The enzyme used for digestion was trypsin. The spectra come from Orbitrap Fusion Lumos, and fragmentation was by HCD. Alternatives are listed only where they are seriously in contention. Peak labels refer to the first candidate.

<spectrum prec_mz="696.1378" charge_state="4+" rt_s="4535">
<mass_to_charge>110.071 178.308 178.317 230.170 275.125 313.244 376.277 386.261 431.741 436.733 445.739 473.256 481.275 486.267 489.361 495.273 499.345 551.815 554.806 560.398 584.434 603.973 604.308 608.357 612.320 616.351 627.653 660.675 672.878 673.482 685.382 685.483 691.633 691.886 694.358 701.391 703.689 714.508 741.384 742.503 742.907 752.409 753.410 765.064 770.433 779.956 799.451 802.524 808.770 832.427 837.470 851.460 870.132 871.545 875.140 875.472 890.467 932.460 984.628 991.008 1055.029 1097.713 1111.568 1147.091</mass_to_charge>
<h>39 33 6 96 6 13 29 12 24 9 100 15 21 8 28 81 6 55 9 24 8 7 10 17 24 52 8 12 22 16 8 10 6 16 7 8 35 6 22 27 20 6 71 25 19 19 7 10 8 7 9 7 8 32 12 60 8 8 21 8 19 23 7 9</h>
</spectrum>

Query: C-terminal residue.
K (lysine).

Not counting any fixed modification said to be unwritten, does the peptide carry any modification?
Yes, list a TMT 6/10/11-plex tag on the N-terminus, a TMT 6/10/11-plex tag on K4 and a TMT 6/10/11-plex tag on K18.

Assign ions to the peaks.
{"376.277": "y1", "489.361": "y2", "560.398": "y3", "673.482": "y4", "802.524": "y5", "779.956": "y12(2+)", "837.470": "y13(2+)", "770.433": "y16(3+)", "808.770": "y17(3+)", "473.256": "b2", "554.806": "b5(2+)", "612.320": "b6(2+)", "603.973": "b11(3+)", "627.653": "b12(3+)", "660.675": "b13(3+)", "1055.029": "b14(2+)", "703.689": "b14(3+)", "1111.568": "b15(2+)", "741.384": "b15(3+)", "1147.091": "b16(2+)", "765.064": "b16(3+)", "832.427": "b10-NH3(2+)", "932.460": "b12-NH3(2+)", "691.633": "precursor-H2O(4+)", "691.886": "precursor-NH3(4+)", "230.170": "cleaved tag", "604.308": "b11(3+) M+1"}

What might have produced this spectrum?
[+229.1629]-QDYK[+229.1629]DDATREEAVELALK[+229.1629]
Assignment confidence: almost certain

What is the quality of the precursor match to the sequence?
The deviation from the calculated m/z of 696.1364 is +2.0 ppm.

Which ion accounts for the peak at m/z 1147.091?
The ion b16(2+) gives the peak at m/z 1147.091; it corresponds to the first 16 residues (QDYKDDATREEAVELA), charge 2+.

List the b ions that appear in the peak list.
b2, b5, b6, b11, b12, b13, b14, b15 and b16.